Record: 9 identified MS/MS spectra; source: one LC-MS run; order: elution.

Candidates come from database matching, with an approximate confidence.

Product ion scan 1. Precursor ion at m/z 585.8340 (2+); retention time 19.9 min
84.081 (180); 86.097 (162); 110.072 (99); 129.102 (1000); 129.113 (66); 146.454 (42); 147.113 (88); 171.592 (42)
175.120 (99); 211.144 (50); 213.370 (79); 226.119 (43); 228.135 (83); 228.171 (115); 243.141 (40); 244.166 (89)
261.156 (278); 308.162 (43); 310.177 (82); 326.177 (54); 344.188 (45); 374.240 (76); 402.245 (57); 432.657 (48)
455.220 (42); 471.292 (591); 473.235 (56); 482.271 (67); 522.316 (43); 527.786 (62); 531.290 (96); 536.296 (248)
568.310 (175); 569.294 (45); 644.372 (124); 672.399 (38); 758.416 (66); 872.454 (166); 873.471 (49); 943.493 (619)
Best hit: VKANNIELNR - secure, 99%
Matched intensity: 39%
Fragment annotation:
84.081 → imm(K-NH3)
86.097 → imm(L/I)
129.113 → imm(R)
175.120 → y1
211.144 → b2-NH3
228.171 → b2
402.245 → y3
527.786 → y9-NH3²⁺
531.290 → y4
536.296 → y9²⁺
644.372 → y5
758.416 → y6
872.454 → y7
943.493 → y8

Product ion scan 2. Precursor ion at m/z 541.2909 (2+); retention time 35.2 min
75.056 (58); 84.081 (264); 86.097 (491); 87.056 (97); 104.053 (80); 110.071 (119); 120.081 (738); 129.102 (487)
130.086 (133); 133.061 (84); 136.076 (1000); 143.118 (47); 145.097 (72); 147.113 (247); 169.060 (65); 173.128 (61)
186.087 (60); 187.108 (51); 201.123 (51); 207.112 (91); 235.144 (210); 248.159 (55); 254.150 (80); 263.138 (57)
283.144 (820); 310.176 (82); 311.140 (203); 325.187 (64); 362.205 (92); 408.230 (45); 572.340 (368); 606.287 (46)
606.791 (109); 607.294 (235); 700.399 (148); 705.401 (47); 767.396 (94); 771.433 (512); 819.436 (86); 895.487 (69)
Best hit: YVANAMLATK - probable, 90%
Matched intensity: 42%
Fragment annotation:
84.081 → imm(K-NH3)
86.097 → imm(L/I)
87.056 → imm(N)
104.053 → imm(M)
129.102 → y1-H2O
130.086 → y1-NH3
136.076 → imm(Y)
147.113 → y1
235.144 → a2
248.159 → y2
263.138 → b2
819.436 → y8

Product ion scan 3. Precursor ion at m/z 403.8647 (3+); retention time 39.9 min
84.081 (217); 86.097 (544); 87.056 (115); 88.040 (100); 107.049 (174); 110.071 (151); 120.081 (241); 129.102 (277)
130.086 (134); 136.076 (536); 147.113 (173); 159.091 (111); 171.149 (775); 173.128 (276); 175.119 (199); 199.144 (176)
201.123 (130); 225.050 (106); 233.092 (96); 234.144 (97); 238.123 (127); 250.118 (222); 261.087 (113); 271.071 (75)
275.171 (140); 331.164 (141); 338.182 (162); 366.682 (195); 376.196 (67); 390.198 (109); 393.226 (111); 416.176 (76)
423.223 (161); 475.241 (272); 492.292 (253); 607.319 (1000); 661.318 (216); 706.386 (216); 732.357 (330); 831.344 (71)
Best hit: NYSLAWHYR - secure, 99%
Matched intensity: 46%
Fragment annotation:
86.097 → imm(L/I)
87.056 → a1
110.071 → imm(H)
136.076 → imm(Y)
159.091 → imm(W)
173.128 → int(SL-CO)
175.119 → y1
201.123 → int(SL)
238.123 → y3²⁺
250.118 → a2
261.087 → b2-NH3
331.164 → y4²⁺
338.182 → y2
366.682 → y5²⁺
423.223 → y6²⁺
475.241 → y3
661.318 → y4
732.357 → y5
Likely co-fragmented peptide: VVDVFAR (2+, m/z 403.23): b2 199.144, y3 393.226, y4 492.292, y5 607.319, y6 706.386

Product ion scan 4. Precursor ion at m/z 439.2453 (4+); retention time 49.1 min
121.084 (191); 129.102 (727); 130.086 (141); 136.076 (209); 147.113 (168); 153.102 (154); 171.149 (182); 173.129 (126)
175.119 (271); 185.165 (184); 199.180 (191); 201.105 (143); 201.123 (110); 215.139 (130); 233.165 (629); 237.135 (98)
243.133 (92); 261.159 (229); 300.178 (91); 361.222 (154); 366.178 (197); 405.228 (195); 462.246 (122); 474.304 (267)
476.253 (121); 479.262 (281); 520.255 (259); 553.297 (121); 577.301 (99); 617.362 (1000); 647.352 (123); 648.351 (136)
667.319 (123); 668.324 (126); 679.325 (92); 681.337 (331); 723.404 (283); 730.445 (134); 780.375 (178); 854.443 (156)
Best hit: IIKVDSFPMGIDYKK - probable, 90%
Matched intensity: 25%
Fragment annotation:
129.102 → y1-H2O
130.086 → y1-NH3
136.076 → imm(Y)
147.113 → y1
199.180 → a2
476.253 → y8²⁺
553.297 → y4
723.404 → y6
854.443 → y7
Likely co-fragmented peptide: VHELPAFDMVR (3+, m/z 438.56): y1 175.119, b2 237.135, b3 366.178, y3 405.228, b4 479.262, y4 520.255, b6 647.352, y5 667.319

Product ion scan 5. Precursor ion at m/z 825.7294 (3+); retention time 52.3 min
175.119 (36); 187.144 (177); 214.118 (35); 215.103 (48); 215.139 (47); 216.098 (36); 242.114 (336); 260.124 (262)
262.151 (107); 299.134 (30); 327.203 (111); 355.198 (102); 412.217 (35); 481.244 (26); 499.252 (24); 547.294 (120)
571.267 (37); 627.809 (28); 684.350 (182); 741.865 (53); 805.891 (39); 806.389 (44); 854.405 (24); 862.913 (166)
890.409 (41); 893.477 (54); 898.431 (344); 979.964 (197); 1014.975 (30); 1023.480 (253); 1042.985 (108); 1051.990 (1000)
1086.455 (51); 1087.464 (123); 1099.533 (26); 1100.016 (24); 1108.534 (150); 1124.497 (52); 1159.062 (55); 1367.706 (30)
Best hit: SATIGSYANQDLIAYTSGDRESR - secure, 99%
Matched intensity: 85%
Fragment annotation:
175.119 → y1
187.144 → int(TI-CO)
215.139 → int(TI)
242.114 → b3-H2O
260.124 → b3
262.151 → y2
355.198 → b4-H2O
412.217 → b5-H2O
499.252 → b6-H2O
547.294 → y4
571.267 → y10²⁺
627.809 → y11²⁺
684.350 → y12²⁺
741.865 → y13²⁺
805.891 → y14²⁺
806.389 → y14²⁺ isotope
854.405 → y15-NH3²⁺
862.913 → y15²⁺
898.431 → y16²⁺
979.964 → y17²⁺
1014.975 → y18-NH3²⁺
1023.480 → y18²⁺
1051.990 → y19²⁺
1099.533 → y20-H2O²⁺
1100.016 → y20-NH3²⁺
1108.534 → y20²⁺
1124.497 → y10-NH3
1159.062 → y21²⁺

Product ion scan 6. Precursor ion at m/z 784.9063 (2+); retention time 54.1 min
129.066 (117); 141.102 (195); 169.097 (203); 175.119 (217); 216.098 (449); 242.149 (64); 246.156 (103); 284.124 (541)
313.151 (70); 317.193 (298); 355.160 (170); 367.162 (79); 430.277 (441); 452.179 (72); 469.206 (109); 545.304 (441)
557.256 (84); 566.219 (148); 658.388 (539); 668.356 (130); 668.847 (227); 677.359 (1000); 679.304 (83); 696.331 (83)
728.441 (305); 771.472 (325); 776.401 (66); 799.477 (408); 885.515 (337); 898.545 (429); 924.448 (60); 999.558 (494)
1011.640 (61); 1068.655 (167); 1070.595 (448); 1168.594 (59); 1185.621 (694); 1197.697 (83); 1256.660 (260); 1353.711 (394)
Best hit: TNPADANNLIDIAAR - secure, 99%
Matched intensity: 79%
Fragment annotation:
141.102 → int(PA-CO)
169.097 → int(PA)
175.119 → y1
216.098 → b2
246.156 → y2
284.124 → int(PAD)
313.151 → b3
317.193 → y3
355.160 → int(PADA)
367.162 → b4-NH3
430.277 → y4
469.206 → int(PADAN)
545.304 → y5
658.388 → y6
668.356 → y13-H2O²⁺
668.847 → y13-NH3²⁺
677.359 → y13²⁺
771.472 → y7
885.515 → y8
999.558 → y9
1070.595 → y10
1168.594 → y11-NH3
1185.621 → y11
1256.660 → y12
1353.711 → y13

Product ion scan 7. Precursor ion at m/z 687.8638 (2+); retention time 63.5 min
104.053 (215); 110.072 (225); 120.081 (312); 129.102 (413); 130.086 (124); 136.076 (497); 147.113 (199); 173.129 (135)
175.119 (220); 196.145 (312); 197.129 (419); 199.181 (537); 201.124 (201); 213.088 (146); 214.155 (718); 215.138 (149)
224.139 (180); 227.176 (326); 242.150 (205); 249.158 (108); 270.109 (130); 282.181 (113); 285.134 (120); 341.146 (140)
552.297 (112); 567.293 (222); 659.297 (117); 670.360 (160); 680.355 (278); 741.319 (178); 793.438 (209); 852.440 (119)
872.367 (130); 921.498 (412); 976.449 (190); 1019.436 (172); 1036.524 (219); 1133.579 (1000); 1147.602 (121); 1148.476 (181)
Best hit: QLPDGAIQMFVR - secure, 99%
Matched intensity: 47%
Fragment annotation:
104.053 → imm(M)
120.081 → imm(F)
175.119 → y1
213.088 → int(PD)
214.155 → a2
224.139 → b2-H2O
242.150 → b2
270.109 → int(PDG)
341.146 → int(PDGA)
552.297 → y4
567.293 → y10²⁺
680.355 → y5
793.438 → y6
921.498 → y8
1036.524 → y9
1133.579 → y10

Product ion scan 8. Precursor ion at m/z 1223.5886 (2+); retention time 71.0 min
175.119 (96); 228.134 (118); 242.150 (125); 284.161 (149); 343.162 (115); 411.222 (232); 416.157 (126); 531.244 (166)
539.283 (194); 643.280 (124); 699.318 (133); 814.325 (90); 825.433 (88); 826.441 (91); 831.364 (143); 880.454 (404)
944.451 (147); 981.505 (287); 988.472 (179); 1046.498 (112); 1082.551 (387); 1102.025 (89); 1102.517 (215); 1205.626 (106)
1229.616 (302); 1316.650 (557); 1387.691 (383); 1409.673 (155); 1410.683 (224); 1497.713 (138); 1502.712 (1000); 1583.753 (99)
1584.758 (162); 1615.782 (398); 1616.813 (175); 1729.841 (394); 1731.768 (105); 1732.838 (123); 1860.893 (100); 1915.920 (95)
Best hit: STINDWNIDASFTTGGNLQTYK - probable, 90%
Matched intensity: 64%
Fragment annotation:
228.134 → int(IN)
242.150 → int(LQ)
284.161 → b3-H2O
343.162 → int(IND)
411.222 → y3
416.157 → int(NDW)
531.244 → b5
539.283 → y4
831.364 → b7
880.454 → y8
944.451 → b8
981.505 → y9
1082.551 → y10
1229.616 → y11
1316.650 → y12
1387.691 → y13
1502.712 → y14
1729.841 → y16
1915.920 → y17

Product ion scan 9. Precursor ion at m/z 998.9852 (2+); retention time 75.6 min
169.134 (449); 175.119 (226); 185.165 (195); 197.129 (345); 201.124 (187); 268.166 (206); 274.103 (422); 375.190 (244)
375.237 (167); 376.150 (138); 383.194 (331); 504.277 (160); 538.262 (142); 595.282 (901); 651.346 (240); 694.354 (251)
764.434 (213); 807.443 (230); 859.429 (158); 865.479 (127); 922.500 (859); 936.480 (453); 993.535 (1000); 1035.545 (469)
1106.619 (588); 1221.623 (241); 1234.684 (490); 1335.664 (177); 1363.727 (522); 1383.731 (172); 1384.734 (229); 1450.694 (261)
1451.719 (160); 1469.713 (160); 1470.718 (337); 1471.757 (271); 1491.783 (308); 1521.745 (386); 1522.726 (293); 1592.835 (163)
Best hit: SADMTQEQLAGTLFESLR - secure, 99%
Matched intensity: 44%
Fragment annotation:
175.119 → y1
201.124 → int(SL)
274.103 → b3
375.237 → y3
504.277 → y4
651.346 → y5
764.434 → y6
865.479 → y7
922.500 → y8
993.535 → y9
1106.619 → y10
1234.684 → y11
1363.727 → y12
1491.783 → y13
1592.835 → y14

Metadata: The biological material was derived from Maribacter sp. MAR_2009_72. The proteins were cleaved with trypsin. Fragment spectra were generated by HCD and measured on Q Exactive HF.